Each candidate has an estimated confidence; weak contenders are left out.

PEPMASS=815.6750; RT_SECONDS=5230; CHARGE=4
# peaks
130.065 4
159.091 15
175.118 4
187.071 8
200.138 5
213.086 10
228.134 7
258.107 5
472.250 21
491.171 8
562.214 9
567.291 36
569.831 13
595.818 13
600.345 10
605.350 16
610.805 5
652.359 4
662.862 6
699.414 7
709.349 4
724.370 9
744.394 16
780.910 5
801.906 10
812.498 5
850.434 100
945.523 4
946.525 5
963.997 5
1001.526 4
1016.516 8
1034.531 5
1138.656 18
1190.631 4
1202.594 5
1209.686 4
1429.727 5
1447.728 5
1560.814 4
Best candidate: EGAPTAISHGLWLNIPDYDAPTQLVKPAER
Est. probability: 99%
Formula: C147H227N39O45; Monoisotopic mass: 3258.6673 Da; Cleavages seen: 17 of 29; Protein: UDP-arabinopyranose mutase (AXG93_3217s1290, A0A176VXK0); Measured neutral mass: 3258.671 Da
Peaks accounted for: 175.118 y1 +R, 472.250 y4 +PAE, 600.345 y5 +K, 699.414 y6 +V, 812.498 y7 +L, 1138.656 y10 +PTQ, 569.831 y10²⁺, 1209.686 y11 +A, 605.350 y11²⁺, 662.862 y12²⁺ +D, 744.394 y13²⁺ +Y, 801.906 y14²⁺ +D, 850.434 y15²⁺ +P, 567.291 y15³⁺, 963.997 y17²⁺ +NI, 1001.526 y27³⁺, 187.071 b2 +EG, 258.107 b3 +A, 1034.531 b11, 610.805 b12²⁺ +W, 1447.728 b14 +LN, 724.370 b14²⁺, 1560.814 b15 +I, 780.910 b15²⁺, 709.349 b8-H2O, 1016.516 b11-H2O, 1202.594 b12-H2O, 1429.727 b14-H2O, 200.138 internal-LN-CO, 213.086 internal-PD, 228.134 internal-LN, 562.214 internal-PDYDA, 159.091 immonium W

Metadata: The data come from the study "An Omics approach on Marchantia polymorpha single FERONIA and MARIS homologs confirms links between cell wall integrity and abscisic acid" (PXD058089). The sample originates from Marchantia polymorpha. Sample details: run type: fraction series; material: thallus with rhizoids; pooled conditions: Tak-1, Tak-2, Mpfer-1, Mpmri-1; extract: strong cation exchange fractionation; fraction: SCX fraction 8. The protease used was trypsin. Acquisition details: instrument Q Exactive Plus, fragmentation HCD.